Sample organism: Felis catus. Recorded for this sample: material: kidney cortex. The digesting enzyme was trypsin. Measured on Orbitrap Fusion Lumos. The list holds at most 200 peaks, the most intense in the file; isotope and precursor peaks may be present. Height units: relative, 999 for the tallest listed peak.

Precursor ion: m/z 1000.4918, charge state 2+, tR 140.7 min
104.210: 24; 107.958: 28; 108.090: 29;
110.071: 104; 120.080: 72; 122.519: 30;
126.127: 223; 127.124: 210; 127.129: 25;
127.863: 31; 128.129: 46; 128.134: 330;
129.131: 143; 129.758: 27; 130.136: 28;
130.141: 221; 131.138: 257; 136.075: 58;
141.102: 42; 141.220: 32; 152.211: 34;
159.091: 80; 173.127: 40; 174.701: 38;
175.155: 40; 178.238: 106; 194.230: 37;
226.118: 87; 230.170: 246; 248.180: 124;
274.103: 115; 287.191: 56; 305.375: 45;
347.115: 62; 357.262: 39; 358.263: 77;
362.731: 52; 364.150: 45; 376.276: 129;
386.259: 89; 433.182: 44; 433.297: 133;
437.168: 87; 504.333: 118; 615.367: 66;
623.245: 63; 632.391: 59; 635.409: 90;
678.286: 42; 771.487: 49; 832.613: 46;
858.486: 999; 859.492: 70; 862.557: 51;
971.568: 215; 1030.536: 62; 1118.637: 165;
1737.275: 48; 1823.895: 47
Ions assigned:
858.486  y6
128.134  reporter ion
131.138  reporter ion
230.170  cleaved tag
126.127  reporter ion
130.141  reporter ion
971.568  y7
127.124  reporter ion
1118.637  y8
129.131  reporter ion
433.297  y2
376.276  y1
504.333  y3
274.103  b3
437.168  b4
159.091  Imm-W
358.263  y1-H2O
120.080  Imm-F
859.492  y6 isotope
615.367  y4-NH3
623.245  b5
347.115  int(WC[Carbamidomethyl])
632.391  y4
136.075  Imm-Y
128.129  reporter ion
130.136  reporter ion
127.129  reporter ion
Proposed peptide: SGEYWC[Carbamidomethyl]VFLPEQAGK[TMT6plex] (99%)
Modified residues: carbamidomethylation on C6 and a TMT 6/10/11-plex tag on K15; Chemical formula: C89[13C]4H135N20[15N]O26S; Theoretical neutral mass: 1998.9712 Da; Bond coverage: 10 of 14; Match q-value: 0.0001; Order not fixed by the main ion series: S1-E3, C6-V7, P10-E11